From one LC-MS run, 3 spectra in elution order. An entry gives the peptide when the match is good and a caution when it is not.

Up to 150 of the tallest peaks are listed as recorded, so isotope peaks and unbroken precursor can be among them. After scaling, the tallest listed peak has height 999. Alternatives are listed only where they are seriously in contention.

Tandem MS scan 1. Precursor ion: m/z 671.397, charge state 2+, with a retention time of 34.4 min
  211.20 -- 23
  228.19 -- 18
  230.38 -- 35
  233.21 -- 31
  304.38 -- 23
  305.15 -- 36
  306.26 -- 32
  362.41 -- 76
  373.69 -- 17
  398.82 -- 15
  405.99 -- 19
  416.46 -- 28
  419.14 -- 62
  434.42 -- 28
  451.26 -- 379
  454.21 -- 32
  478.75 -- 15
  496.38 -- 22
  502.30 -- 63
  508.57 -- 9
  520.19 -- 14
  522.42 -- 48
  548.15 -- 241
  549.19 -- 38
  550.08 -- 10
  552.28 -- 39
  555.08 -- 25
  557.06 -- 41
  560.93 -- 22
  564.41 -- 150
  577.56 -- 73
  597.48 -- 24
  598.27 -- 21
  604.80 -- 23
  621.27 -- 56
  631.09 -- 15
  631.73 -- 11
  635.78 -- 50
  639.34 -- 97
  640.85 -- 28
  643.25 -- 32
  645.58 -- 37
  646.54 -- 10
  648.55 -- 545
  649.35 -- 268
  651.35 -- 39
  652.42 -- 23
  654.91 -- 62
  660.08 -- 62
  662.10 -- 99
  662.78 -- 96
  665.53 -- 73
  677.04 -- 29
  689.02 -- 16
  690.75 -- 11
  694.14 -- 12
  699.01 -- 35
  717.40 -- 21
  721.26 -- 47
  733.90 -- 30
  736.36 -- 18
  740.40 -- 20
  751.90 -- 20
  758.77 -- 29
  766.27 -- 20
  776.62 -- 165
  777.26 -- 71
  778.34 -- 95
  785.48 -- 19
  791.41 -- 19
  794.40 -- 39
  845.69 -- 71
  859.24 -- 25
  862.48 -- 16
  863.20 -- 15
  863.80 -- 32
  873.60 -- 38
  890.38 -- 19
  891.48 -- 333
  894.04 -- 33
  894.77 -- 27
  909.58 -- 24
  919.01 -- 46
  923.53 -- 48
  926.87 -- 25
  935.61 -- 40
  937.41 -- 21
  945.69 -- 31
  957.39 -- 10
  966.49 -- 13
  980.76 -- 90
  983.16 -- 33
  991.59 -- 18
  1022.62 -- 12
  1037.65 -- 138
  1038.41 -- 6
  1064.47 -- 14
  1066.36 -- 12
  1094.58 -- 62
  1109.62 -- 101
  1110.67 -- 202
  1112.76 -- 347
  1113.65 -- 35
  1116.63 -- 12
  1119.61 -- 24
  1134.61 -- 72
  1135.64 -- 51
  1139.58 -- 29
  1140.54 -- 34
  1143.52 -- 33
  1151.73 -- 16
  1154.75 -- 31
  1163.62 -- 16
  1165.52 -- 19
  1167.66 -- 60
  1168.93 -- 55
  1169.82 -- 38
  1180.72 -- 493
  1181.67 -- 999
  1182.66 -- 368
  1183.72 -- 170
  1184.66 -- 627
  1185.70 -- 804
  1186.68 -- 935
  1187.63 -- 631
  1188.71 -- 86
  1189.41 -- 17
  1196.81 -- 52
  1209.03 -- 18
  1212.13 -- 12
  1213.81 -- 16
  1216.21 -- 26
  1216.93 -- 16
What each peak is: b2 at 419.14 | y1 at 451.26 | b3 at 548.15 | b3 M+1 at 549.19 | y2 at 564.41 | p-18^2 at 662.10 | y3 at 665.53 | b5 at 778.34 | y4 at 794.40 | b6 at 891.48 | y5 at 923.53
Best match: [TMTpro]-GGET[Formyl]TLK[TMTpro]
Conf.: 0.70
Lower-ranked matches: [TMTpro]-GGETT[Formyl]LK[TMTpro] (0.20)

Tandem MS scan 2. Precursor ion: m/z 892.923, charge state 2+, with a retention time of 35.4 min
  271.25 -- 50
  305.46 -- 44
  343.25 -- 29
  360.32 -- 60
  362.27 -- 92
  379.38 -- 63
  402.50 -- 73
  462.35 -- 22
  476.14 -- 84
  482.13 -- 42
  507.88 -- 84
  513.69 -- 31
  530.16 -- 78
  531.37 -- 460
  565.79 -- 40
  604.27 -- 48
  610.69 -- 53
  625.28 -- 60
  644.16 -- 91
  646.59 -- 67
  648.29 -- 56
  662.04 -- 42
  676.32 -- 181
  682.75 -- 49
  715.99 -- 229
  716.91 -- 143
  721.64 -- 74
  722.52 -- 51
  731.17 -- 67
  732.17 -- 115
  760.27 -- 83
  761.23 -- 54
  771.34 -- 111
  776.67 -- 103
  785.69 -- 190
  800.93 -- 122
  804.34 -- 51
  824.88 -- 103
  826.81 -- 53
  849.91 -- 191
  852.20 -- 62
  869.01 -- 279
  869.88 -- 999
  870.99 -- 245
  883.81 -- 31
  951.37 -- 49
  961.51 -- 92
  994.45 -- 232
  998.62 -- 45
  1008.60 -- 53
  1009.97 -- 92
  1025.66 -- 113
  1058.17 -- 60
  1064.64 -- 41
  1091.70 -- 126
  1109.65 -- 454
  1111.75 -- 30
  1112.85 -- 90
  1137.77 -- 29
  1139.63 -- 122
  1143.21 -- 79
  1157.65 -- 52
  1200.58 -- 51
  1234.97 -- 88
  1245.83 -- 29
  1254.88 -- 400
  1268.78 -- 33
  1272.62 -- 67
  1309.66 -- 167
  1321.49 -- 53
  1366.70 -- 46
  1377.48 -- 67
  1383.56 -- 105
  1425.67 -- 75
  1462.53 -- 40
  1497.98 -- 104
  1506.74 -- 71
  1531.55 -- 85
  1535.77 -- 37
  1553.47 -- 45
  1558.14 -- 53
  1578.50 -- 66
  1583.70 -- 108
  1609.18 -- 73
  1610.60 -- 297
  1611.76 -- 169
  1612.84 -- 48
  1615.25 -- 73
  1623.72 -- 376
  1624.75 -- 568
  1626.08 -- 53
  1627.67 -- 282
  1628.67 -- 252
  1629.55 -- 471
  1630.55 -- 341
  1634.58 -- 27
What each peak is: y2-17 at 271.25 | b1 at 362.27 | y3 at 402.50 | b2 at 476.14 | y4 at 531.37 | b4 at 676.32 | y6 at 760.27 | y8 at 994.45 | b7-17 at 1008.60 | b7 at 1025.66 | y9-18 at 1091.70 | y9 at 1109.65 | b8 at 1139.63 | b9 at 1254.88 | y11 at 1309.66 | b10-17 at 1366.70 | b10 at 1383.56 | b12 at 1610.60 | b12 M+1 at 1611.76
Best match: [TMTpro]-GNAES[Formyl]SFNDENLR
Conf.: 0.85

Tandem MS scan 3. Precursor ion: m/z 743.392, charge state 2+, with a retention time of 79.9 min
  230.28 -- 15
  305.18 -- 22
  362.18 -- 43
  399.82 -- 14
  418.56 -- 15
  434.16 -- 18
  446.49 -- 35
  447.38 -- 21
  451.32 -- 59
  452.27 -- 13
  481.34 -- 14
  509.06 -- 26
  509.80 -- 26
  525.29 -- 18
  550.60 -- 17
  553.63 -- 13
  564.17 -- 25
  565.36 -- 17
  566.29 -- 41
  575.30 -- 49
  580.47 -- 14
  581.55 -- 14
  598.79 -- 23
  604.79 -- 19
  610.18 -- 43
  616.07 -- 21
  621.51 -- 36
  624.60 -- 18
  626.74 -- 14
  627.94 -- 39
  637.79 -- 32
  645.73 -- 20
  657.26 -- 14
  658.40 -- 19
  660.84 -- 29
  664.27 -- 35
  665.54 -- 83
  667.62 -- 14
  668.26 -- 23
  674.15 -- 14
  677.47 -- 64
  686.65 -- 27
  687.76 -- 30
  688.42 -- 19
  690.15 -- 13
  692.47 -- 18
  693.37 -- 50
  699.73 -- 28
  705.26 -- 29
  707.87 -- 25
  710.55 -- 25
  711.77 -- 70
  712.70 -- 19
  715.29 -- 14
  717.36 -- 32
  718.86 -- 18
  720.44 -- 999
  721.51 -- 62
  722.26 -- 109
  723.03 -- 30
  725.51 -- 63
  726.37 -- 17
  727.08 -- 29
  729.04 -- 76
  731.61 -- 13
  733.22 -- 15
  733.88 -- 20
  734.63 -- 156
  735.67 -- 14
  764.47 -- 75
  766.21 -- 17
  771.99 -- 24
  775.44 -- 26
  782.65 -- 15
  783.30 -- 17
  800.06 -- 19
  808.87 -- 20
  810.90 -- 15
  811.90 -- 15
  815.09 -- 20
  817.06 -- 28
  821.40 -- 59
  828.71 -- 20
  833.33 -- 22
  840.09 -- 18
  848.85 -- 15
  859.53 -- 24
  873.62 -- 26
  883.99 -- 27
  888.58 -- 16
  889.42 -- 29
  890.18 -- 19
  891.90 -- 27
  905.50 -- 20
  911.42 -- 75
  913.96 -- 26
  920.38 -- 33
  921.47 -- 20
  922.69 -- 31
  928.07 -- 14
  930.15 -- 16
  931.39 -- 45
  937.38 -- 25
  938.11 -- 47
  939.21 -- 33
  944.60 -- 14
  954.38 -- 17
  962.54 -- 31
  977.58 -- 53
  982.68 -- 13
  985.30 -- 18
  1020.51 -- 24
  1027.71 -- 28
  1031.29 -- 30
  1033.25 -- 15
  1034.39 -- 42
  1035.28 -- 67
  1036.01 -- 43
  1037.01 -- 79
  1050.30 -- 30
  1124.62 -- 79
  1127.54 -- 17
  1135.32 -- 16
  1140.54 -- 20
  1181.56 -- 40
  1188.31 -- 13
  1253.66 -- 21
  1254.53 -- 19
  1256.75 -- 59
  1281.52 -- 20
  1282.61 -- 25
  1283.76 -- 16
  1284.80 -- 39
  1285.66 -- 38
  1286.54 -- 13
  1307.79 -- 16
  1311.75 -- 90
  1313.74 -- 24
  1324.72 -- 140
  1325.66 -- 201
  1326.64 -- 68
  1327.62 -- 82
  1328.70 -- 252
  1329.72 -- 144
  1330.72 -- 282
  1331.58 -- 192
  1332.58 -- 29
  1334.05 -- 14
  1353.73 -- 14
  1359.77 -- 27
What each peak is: b1 at 362.18 | b3 at 566.29 | y5 at 575.30 | b4 at 665.54 | y6 at 722.26 | p-18^2 at 734.63 | b5 at 764.47 | y7 at 821.40 | b6 at 911.42 | y9 at 977.58 | y10 at 1124.62 | b8 at 1140.54 | b10 at 1311.75
Best match: [TMTpro]-GFGVVFS[Formyl]NGNR
Conf.: 0.40

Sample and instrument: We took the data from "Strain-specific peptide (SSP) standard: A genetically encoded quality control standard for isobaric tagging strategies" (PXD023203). Species sampled: Mus musculus. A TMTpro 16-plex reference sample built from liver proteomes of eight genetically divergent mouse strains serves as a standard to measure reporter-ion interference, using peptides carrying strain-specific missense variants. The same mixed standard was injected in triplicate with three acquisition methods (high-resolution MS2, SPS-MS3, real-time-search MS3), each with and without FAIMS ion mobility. The sample was digested using trypsin. Instrument: Orbitrap Eclipse; fragmentation: CID. Fragment masses are of low resolution, good to about 0.5 m/z.